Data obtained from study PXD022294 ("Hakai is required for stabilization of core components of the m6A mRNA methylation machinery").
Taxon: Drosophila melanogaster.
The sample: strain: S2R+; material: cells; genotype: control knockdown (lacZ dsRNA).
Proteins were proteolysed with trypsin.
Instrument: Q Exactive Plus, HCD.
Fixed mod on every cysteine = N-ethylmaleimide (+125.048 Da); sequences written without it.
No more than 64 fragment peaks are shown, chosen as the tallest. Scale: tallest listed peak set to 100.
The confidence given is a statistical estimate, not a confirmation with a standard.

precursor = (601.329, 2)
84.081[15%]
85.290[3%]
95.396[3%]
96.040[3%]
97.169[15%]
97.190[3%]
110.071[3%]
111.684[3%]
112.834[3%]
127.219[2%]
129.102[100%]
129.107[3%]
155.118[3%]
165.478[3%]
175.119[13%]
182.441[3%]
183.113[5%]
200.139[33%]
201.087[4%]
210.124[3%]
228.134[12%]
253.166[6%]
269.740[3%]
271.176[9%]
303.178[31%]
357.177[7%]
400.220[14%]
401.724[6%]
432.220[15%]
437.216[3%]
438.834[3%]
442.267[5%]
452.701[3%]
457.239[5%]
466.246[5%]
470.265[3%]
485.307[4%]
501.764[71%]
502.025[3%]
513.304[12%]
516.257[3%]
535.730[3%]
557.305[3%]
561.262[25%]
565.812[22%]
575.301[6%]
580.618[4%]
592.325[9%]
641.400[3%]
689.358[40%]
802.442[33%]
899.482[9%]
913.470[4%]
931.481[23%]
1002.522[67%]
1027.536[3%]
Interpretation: AKAEIKEEQR
Estimated confidence: 99%
Chemical formula: C50H88N16O18 | Share of listed intensity explained: 70% | Cleavages seen: 9 of 9 | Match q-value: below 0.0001 | Protein's organism: Drosophila melanogaster | Observed mass: 1200.643 Da | Order not fixed by the main ion series: none
Labelled peaks: 84.081: imm(K-17), 175.119: y1, 183.113: b2-17, 200.139: b2, 201.087: int AE, 253.166: b3-18, 271.176: b3, 303.178: y2, 400.220: b4, 401.724: y6^2, 432.220: y3, 442.267: int KAEI, 457.239: y7-18^2, 466.246: y7^2, 485.307: a5, 501.764: y8^2, 513.304: b5, 561.262: y4, 565.812: y9^2, 592.325: prec-18^2, 641.400: b6, 689.358: y5, 802.442: y6, 899.482: b8, 913.470: y7-18, 931.481: y7, 1002.522: y8, 1027.536: b9